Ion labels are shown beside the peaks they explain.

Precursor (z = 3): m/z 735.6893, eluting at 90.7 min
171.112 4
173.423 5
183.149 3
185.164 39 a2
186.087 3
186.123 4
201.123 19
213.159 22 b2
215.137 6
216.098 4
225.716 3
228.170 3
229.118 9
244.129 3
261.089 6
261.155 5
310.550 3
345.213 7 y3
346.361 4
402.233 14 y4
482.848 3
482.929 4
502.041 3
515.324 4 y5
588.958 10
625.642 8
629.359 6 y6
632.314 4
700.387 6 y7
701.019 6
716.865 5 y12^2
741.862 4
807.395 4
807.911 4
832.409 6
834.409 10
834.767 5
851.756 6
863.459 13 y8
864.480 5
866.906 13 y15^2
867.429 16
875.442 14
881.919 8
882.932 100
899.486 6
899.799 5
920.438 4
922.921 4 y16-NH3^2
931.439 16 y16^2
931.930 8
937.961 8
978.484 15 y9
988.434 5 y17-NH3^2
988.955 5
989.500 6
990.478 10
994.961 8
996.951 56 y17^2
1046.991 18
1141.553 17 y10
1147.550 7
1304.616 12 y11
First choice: IVMEANDKYYDYANLGPTK (confident, 99%)
Modifications: none
Precursor error: +0.0 ppm
Matched intensity: 40%
Bonds covered: 13 of 18
From protein: ABC transporter, substrate-binding protein, family 5 (CLOSTASPAR_00806, C0CV05)
Protein positions: 244-262
Observed mass: 2204.046 Da
Order not fixed by the main ion series: I1-V2, A5-D7, P17-K19

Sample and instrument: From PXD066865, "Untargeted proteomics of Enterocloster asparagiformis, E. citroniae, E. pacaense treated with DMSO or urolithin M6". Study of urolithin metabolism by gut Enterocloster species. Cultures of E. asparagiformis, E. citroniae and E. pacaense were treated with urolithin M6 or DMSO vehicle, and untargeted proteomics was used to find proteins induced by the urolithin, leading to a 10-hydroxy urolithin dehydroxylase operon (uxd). Sample conditions: material: cell lysate; treatment: vehicle (DMSO); time: 4 h. The proteins had been digested by trypsin. What were the spectra measured on? Orbitrap Fusion.